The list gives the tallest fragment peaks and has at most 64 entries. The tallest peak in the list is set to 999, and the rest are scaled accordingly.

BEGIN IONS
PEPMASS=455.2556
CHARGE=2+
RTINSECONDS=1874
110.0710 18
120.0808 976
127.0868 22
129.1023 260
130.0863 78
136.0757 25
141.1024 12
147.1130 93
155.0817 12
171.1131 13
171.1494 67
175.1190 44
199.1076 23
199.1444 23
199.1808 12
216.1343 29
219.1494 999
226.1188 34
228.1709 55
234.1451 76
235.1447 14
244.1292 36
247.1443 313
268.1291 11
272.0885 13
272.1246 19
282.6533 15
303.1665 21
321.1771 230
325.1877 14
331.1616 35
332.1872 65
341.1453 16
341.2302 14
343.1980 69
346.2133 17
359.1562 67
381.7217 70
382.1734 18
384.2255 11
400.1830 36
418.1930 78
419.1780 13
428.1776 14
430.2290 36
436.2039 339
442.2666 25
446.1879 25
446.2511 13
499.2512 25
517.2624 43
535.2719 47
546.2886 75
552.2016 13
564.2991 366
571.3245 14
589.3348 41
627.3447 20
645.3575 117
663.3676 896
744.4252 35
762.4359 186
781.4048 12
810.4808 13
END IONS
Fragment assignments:
147.1130 y1 +K
234.1451 y2 +S
321.1771 y3 +S
436.2039 y4 +D
564.2991 y5 +K
282.6533 y5(2+)
663.3676 y6 +V
332.1872 y6(2+)
762.4359 y7 +V
381.7217 y7(2+)
247.1443 b2 +FV
346.2133 b3 +V
589.3348 b5 +KD
129.1023 y1-H2O
130.0863 y1-NH3
216.1343 y2-H2O
303.1665 y3-H2O
418.1930 y4-H2O
419.1780 y4-NH3
546.2886 y5-H2O
645.3575 y6-H2O
744.4252 y7-H2O
571.3245 b5-H2O
219.1494 a2
446.2511 p-H2O(2+)
171.1494 internal VV-CO
199.1444 internal VV
228.1709 internal VK
244.1292 internal KD
331.1616 internal KDS
343.1980 internal VKD
430.2290 internal VKDS
442.2666 internal VVKD
120.0808 imm. F
Possible sequences:
#1 FVVKDSSK - 0.99
Mods: none | Formula: C41H68N10O13 | Calculated mass: 908.4967 Da | Precursor mass error: -0.1 ppm | From protein: V-set and immunoglobulin domain-containing protein 4 (VSIG4, Q9Y279) | Position in protein: 228-235 | Organism: Homo sapiens | Neutral mass: 908.497 Da

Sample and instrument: Source organism: Homo sapiens. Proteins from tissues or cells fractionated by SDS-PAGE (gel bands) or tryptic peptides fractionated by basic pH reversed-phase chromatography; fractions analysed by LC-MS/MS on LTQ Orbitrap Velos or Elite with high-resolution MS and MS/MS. Experimental condition: clinical group: histologically normal; time: adult; material: gallbladder; extract: basic reversed-phase peptide fractionation; method: basic reversed-phase fractionation, LTQ Orbitrap Elite; fraction: 04. The digest was prepared with trypsin. Which fragmentation method? HCD.